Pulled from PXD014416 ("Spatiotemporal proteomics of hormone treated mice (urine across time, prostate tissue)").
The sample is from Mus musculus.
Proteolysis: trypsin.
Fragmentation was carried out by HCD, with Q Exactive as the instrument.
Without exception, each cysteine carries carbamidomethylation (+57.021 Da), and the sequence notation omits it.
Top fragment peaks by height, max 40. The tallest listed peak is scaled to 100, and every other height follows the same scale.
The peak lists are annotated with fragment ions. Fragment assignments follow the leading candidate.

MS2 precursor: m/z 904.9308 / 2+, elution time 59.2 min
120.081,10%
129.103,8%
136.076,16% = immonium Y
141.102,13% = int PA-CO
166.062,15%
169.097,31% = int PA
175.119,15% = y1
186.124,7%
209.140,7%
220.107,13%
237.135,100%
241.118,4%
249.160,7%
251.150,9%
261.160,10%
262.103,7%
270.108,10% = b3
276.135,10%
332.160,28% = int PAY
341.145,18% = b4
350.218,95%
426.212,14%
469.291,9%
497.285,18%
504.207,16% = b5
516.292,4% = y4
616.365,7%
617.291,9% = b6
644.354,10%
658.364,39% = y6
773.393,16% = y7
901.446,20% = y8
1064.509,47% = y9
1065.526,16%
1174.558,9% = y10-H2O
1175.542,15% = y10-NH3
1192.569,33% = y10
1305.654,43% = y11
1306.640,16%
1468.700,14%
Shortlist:
  GDPAYLQYQDAANNLR [secure]
PTMs: none
Error: -1.0 ppm
Taxon: Mus musculus
Measured neutral mass: 1807.847 Da
Cleavage: one end was not made by the enzyme